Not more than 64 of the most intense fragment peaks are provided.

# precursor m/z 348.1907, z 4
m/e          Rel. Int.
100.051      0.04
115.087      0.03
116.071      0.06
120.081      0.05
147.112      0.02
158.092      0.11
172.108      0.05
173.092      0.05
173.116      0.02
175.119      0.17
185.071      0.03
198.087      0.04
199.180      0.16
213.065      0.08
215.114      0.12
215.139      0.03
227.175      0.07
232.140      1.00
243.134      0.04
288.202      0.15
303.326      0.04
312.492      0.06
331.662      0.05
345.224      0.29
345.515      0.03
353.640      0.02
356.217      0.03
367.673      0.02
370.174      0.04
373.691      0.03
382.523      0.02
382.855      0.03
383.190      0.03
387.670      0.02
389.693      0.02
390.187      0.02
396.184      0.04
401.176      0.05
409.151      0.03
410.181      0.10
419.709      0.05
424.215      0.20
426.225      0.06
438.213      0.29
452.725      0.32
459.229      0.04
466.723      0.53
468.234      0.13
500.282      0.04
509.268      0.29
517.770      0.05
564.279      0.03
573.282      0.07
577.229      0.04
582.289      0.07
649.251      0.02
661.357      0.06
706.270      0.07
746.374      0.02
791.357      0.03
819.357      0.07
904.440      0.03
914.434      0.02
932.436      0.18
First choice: ILEVPVGEGLLGR, carrying a calcium ion in place of two protons (+37.947 Da) at an undetermined site, strong
Fragment annotation:
y1	175.119
y2	232.140
y3	345.224
y3++	173.116
y7++	370.174
y8++	419.709
y9++	468.234
y10++	517.770
y11++	582.289
b2	227.175
b3	356.217
b9	932.436
y1-NH3	158.092
y2-NH3	215.114
y9-H2O++	459.229
y11-H2O++	573.282
b9-H2O	914.434
a2	199.180
a9	904.440
internal-LE-CO	215.139
internal-LE	243.134

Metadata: Sample conditions: organism: microbial mat metagenome (Epsilon- and Gammaproteobacteria); material: filamentous microbial biofilm; setting: shallow-water marine gas vent, about 3 m depth; extract: total protein, Laemmli buffer and urea, in-gel trypsin digest; method: label-free nanoLC-MS/MS, C18, Q Exactive HF, data-dependent acquisition. Enzymatic digestion was performed using trypsin.